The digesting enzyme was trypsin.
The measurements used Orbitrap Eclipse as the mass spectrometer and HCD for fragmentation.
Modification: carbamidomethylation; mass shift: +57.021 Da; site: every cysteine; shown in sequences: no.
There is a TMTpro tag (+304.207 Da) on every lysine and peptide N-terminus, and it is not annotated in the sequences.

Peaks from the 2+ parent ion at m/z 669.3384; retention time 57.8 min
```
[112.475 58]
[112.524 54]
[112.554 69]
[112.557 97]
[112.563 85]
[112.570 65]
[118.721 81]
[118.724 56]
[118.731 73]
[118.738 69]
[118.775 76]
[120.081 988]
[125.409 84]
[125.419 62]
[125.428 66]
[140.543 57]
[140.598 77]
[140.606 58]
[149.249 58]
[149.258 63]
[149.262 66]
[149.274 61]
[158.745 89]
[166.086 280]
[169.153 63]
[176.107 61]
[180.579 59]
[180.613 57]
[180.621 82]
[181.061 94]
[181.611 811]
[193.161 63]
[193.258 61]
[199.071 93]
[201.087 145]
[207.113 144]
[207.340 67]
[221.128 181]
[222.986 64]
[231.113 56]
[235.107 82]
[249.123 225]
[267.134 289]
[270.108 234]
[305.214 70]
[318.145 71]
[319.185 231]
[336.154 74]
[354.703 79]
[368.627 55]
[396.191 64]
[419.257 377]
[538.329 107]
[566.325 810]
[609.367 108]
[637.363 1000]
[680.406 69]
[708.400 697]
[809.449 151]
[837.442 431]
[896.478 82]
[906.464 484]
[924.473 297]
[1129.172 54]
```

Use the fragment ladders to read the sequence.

In neutral form, the 2+ precursor at m/z 669.3384 has a mass of 1336.662 Da.

b ladder (N-terminus first), start = proton (1.007):
b1 419.257: +418.250 = N with the terminal +304.21
b2 566.325: +147.068 = F
b3 637.363: +71.038 = A
b4 708.400: +71.037 = A
b5 837.442: +129.042 = E
b6 924.473: +87.031 = S
Gap from the last b ion to MH+ - H2O: 395.19 = an unassigned stretch

Result: NFAAES(395.19 Da), incomplete where a mass is shown.

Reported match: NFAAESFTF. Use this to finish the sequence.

395.19 = FTF (calculated 395.185)
The peptide's calculated mass is 1336.662 Da.

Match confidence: very high
Peak identities:
immonium F: 120.081
y1: 166.086
internal AE: 201.087
internal SF-CO: 207.113
internal SF: 235.107
y2-H2O: 249.123
y2: 267.134
tag ion: 305.214
internal SFT-H2O: 318.145
internal SFT: 336.154
y3-H2O: 396.191
b1: 419.257
a2: 538.329
b2: 566.325
a3: 609.367
b3: 637.363
a4: 680.406
b4: 708.400
a5: 809.449
b5: 837.442
a6: 896.478
b6-H2O: 906.464
b6: 924.473